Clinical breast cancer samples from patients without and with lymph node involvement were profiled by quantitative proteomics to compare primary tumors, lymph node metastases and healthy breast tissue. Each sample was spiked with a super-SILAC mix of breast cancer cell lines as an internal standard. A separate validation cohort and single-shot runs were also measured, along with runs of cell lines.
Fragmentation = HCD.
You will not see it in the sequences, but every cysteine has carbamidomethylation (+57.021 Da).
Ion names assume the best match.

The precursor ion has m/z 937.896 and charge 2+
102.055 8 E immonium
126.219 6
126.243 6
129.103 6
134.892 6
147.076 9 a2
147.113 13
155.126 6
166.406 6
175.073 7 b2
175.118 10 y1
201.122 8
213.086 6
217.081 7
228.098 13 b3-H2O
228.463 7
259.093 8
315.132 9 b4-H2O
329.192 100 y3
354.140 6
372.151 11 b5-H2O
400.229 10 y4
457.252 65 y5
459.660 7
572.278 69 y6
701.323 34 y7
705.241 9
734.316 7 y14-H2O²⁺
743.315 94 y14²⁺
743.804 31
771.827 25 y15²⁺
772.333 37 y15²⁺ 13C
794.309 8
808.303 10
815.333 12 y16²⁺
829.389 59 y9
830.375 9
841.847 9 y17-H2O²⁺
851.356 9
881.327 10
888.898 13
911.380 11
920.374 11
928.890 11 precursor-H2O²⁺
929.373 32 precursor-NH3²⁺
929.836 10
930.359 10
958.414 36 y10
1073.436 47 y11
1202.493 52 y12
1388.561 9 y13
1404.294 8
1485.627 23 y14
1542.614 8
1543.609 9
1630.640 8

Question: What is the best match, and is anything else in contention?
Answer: SSASGPWEDEGAEDGAPGR (secure)

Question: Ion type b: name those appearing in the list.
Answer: b2.